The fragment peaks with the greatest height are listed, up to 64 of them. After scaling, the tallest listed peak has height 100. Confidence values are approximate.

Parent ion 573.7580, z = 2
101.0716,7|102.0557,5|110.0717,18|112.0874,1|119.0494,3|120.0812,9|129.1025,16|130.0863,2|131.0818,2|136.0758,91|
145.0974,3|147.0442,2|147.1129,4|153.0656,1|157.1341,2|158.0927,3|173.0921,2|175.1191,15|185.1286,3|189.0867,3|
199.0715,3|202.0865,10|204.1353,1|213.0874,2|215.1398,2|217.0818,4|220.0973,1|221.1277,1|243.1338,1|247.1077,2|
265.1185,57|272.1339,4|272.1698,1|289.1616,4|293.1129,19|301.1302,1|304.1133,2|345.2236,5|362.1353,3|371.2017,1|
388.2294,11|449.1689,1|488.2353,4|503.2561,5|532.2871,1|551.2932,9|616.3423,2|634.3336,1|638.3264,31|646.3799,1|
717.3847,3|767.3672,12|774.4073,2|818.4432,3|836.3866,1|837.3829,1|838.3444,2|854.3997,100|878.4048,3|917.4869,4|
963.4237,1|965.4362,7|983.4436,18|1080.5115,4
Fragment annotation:
m/z 175.1191: y1
m/z 289.1616: y2
m/z 388.2294: y3
m/z 551.2932: y4
m/z 638.3264: y5
m/z 767.3672: y6
m/z 854.3997: y7
m/z 983.4436: y8
m/z 293.1129: b2
m/z 158.0927: y1-NH3
m/z 272.1339: y2-NH3
m/z 371.2017: y3-NH3
m/z 836.3866: y7-H2O
m/z 965.4362: y8-H2O
m/z 362.1353: b3-H2O
m/z 265.1185: a2
m/z 189.0867: internal ES-CO
m/z 199.0715: internal ES-H2O
m/z 217.0818: internal ES
m/z 304.1133: internal SES
m/z 102.0557: E immonium
m/z 112.0874: R-NH3 immonium
m/z 136.0758: Y immonium
m/z 837.3829: y7-H2O iso1
ID: YESESYVNR (prob. 99%)
Modifications: none; Matched intensity: 75%; Cleavages seen: 8 of 8; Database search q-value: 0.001; From protein: Acetyl-CoA carboxylase, putative (Tb08.10K10.720, Q57YR7); Species: Trypanosoma brucei; Measured neutral mass: 1145.501 Da; Termini: one end was not made by the enzyme

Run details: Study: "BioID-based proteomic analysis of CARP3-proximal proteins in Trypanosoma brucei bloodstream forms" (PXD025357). Taxonomy: Trypanosoma brucei. Digestion: trypsin. The data come from Q Exactive. Fragment m/z values are singly charged equivalents where a charge could be assigned, and as recorded otherwise.